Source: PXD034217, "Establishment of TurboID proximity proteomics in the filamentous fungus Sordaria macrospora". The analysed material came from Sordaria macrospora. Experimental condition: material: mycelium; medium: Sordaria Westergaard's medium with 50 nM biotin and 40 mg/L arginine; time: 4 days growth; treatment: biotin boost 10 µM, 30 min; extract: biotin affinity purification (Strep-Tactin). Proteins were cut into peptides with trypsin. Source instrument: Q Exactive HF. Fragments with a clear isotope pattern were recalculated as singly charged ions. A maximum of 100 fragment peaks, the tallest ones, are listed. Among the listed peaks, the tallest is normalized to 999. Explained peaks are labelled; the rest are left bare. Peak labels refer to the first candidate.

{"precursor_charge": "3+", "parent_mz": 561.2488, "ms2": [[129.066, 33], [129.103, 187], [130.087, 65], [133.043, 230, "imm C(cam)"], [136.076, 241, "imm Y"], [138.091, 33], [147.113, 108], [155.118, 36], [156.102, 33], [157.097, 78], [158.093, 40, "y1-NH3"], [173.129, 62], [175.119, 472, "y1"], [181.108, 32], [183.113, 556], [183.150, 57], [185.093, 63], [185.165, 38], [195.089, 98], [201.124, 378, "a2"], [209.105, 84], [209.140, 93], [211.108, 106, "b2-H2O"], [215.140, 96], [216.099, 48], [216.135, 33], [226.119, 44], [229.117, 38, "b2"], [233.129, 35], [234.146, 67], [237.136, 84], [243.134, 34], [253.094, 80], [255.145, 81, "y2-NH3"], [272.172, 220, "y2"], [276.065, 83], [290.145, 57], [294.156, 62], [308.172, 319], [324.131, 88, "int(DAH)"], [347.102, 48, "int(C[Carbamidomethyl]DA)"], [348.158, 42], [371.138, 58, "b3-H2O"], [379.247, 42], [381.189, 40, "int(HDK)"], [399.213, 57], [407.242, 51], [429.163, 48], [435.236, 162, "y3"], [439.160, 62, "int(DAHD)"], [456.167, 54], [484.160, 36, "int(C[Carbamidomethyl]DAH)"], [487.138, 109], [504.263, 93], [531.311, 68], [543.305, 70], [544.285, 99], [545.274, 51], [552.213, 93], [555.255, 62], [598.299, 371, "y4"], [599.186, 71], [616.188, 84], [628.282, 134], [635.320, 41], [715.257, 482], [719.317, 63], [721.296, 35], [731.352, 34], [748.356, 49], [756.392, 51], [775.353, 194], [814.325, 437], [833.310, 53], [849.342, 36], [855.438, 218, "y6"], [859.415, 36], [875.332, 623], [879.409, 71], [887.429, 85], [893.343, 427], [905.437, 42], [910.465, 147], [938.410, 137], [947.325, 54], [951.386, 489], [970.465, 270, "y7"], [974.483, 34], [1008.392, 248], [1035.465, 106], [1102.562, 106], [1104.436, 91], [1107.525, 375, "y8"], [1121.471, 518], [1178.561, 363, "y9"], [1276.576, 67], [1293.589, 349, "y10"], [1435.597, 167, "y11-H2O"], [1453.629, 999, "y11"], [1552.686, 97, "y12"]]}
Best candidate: EVC[Carbamidomethyl]DAHDKEYYPR (very strong, 99%)
Calculated mass: 1680.7202 Da; Precursor error: +2.6 ppm; Intensity explained: 39%; Backbone bonds with an ion: 11 of 12; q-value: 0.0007; Protein: coproporphyrinogen oxidase (SMACR_02306, A0A8S8ZYG4); Organism: Sordaria macrospora; Residues whose order the peaks leave open: K8-E9